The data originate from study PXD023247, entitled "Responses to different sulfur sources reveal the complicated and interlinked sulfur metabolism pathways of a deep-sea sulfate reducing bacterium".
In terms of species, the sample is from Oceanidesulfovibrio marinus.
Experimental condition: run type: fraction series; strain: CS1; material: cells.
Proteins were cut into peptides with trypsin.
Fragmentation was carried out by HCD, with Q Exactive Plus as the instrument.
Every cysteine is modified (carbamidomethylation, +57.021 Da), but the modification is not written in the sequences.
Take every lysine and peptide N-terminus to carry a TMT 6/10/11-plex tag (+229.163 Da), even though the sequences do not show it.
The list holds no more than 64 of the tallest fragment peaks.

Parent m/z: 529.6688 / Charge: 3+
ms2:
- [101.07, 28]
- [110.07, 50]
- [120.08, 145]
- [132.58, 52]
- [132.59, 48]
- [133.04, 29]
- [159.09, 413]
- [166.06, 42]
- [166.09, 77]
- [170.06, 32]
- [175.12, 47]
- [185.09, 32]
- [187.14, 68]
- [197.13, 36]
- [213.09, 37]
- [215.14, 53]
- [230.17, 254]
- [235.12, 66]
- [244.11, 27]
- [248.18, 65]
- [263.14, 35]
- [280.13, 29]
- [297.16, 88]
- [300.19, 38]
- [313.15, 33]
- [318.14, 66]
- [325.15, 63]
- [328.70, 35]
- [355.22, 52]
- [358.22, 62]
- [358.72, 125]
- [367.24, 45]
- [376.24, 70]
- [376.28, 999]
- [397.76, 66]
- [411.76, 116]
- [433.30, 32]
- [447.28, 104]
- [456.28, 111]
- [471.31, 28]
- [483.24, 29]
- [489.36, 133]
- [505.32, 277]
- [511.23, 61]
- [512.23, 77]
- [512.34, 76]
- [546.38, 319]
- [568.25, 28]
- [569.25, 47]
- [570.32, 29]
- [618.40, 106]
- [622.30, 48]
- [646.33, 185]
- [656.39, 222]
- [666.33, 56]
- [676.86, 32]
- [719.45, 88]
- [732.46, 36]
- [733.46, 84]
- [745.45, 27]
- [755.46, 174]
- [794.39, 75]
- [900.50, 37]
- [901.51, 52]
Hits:
* VAAAGGVLTLEK (prob. 0.99)
Calculated mass: 1585.9809 Da; Mass error: +2.3 ppm; Share of listed intensity explained: 35%; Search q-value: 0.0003; Protein: Histidine phosphatase family protein (E8L03_00605, A0ABX6NKU6); Residues: 176-187; Taxon: Oceanidesulfovibrio marinus; Precursor neutral mass: 1585.985 Da; Residues whose order the peaks leave open: V1-A3, A4-G6
Identified fragments: intact tag 230.17, y1 376.28, b3 471.31, y2 505.32, y3 618.40, b6 656.39, y4 719.45, b7 755.46